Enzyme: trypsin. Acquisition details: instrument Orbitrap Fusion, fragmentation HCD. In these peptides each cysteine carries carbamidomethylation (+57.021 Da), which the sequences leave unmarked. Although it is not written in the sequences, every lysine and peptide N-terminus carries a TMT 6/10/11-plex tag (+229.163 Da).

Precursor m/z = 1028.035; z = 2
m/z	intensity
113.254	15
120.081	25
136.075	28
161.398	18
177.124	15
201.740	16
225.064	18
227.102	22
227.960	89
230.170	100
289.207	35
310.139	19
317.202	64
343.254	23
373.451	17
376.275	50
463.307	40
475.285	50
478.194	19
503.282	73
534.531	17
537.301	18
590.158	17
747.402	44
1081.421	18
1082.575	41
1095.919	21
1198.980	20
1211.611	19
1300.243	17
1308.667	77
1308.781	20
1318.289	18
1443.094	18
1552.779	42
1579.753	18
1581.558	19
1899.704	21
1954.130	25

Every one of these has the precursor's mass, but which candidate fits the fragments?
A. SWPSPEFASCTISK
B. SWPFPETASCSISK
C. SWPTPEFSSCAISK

B, which is SWPFPETASCSISK.

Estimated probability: 0.99
What each peak is:
120.08  Imm-F
227.10  int. PE
230.17  intact tag
289.21  a1
317.20  b1
376.28  y1
463.31  y2
475.29  a2
503.28  b2
747.40  b4
1082.58  y8
1211.61  y9
1308.67  y10
1552.78  y12